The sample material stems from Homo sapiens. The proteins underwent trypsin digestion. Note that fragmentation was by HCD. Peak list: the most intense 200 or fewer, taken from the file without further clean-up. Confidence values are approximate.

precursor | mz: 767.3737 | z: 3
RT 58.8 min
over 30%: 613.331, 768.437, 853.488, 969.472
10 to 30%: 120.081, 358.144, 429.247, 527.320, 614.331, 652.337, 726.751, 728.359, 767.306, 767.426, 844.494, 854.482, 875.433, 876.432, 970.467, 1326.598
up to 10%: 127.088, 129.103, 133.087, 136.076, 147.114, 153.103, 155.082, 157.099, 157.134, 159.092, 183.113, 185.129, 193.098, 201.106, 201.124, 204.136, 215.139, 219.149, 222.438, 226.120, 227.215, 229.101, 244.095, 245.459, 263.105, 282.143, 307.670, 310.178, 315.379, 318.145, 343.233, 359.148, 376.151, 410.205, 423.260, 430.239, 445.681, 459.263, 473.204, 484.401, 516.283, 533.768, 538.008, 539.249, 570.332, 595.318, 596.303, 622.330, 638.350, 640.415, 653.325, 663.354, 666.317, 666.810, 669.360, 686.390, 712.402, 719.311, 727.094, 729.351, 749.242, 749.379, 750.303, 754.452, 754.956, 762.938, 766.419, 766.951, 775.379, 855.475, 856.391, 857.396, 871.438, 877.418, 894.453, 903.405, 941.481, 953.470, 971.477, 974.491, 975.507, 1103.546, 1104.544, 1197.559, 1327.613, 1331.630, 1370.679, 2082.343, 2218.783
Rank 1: GPYPPSQEIPMEVFDPSPQGK - confident, 99%
Calculated mass: 2299.0831 Da
Intensity explained: 48%
Order not shown by the fragments: G1-P2, P4-E8, P10-M11, P18-Q19
Interpreted peaks:
- 613.331: y6
- 969.472: b9
- 358.144: int(PME)
- 614.331: y6 iso1
- 429.247: y4
- 970.467: b9 iso1
- 875.433: y8
- 1326.598: b12
- 120.081: F immonium
- 728.359: y7
- 876.432: y8 iso1
- 229.101: int(PM)
- 136.076: Y immonium
- 129.103: y1-18
- 856.391: b8
- 1103.546: y10
- 359.148: int(PME) iso1
- 857.396: b8 iso1
- 539.249: int(PPSQE)
- 971.477: b9 iso2
- 719.311: int(PMEVFD)
- 941.481: a9
- 204.136: y2
- 1197.559: b11
- 974.491: y9
- 1104.544: y10 iso1
- 263.105: int(FD)
- 155.082: b2
- 1331.630: y12
- 201.106: int(PM-28)
- 666.317: y12^2
- 595.318: y6-18
- 516.283: y5
- 596.303: y6-17
- 147.114: y1
- 410.205: int(PPSQ)
- 226.120: int(PQ)
- 318.145: b3
- 282.143: int(PPS)
- 127.088: a2